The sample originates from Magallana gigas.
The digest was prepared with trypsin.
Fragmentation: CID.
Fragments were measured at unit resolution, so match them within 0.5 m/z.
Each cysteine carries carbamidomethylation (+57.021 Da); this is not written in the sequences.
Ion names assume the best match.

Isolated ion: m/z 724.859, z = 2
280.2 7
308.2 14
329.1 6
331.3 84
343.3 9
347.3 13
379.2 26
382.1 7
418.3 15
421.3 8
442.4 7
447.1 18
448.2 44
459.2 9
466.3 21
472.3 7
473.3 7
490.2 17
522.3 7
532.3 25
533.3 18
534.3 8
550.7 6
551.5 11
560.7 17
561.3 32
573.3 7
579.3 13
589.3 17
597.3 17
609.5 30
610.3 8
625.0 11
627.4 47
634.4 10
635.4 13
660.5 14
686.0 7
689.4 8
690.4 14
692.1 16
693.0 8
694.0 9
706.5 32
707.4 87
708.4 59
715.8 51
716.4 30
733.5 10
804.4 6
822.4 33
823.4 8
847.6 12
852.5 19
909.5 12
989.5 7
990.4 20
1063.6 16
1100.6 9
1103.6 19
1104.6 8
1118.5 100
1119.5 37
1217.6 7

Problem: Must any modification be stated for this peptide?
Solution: Yes, as follows: acetylation on the N-terminus.

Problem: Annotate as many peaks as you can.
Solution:
m/z 331.3: y3 +PSK
m/z 459.2: y4 +Q
m/z 627.4: y6 +PA
m/z 852.5: y8 +PQ
m/z 909.5: y9 +G
m/z 1063.6: y11 +PG
m/z 532.3: y11(2+)
m/z 589.3: y13(2+) +GG
m/z 625.0: y14(2+) +A
m/z 660.5: y15(2+) +A
m/z 329.1: b4
m/z 597.3: b8
m/z 822.4: b10 +PQ
m/z 990.4: b12 +PA
m/z 1118.5: b13 +Q
m/z 442.4: y4-NH3
m/z 1103.6: y12-NH3
m/z 466.3: b6-NH3
m/z 522.3: b7-H2O
m/z 579.3: b8-H2O
m/z 804.4: b10-H2O
m/z 1100.6: b13-H2O
m/z 715.8: precursor-H2O(2+)
m/z 823.4: b10 iso1
m/z 1104.6: y12-NH3 iso1
m/z 1119.5: b13 iso1

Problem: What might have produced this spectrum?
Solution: [Acetyl]-SAAGGPGGPQPAQPSK [0.99]